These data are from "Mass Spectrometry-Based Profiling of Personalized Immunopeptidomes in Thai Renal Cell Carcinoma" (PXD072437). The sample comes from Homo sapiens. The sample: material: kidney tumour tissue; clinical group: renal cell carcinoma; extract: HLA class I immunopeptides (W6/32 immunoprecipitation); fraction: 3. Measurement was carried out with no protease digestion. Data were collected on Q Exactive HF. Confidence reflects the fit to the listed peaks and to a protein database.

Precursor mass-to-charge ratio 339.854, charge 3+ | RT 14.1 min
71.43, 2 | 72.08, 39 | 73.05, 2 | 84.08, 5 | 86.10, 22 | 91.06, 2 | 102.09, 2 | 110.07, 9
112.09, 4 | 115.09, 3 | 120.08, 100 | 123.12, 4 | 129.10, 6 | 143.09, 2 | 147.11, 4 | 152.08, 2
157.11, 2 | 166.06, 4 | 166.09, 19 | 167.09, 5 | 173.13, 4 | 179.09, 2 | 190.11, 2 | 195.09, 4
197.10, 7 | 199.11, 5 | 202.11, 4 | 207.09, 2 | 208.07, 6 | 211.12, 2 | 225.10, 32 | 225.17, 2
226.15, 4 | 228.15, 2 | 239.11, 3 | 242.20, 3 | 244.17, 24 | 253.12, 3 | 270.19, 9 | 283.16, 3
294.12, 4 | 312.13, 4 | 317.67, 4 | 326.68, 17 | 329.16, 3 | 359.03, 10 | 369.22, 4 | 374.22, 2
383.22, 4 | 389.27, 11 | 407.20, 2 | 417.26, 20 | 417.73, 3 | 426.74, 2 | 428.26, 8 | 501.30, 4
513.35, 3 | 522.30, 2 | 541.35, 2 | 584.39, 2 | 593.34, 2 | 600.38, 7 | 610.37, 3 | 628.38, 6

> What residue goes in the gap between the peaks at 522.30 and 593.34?
Spacing 71.04 -> alanine (A), residue mass 71.04.

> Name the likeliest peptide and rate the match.
SHSIARISF, 99%

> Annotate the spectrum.
120.08 immonium F, 225.10 b2, 86.10 immonium L/I, 166.09 y1, 326.68 b6^2, 270.19 internal-RI, 110.07 immonium H, 428.26 internal-SIAR, 197.10 a2, 383.22 b7^2, 317.67 b6-H2O^2, 312.13 b3, 294.12 b3-H2O, 112.09 immonium R-NH3, 242.20 internal-RI-CO, 417.73 b8-H2O^2, 253.12 y2, 522.30 y4, 426.74 b8^2, 593.34 y5, 374.22 b7-H2O^2, 228.15 internal-AR, 207.09 b2-H2O, 407.20 b4-H2O

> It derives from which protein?
Peroxynitrite isomerase THAP4 (THAP4, Q8WY91), residues 522 to 530.

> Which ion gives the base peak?
Assignment for m/z 120.08: immonium F, i.e. the immonium ion of phenylalanine.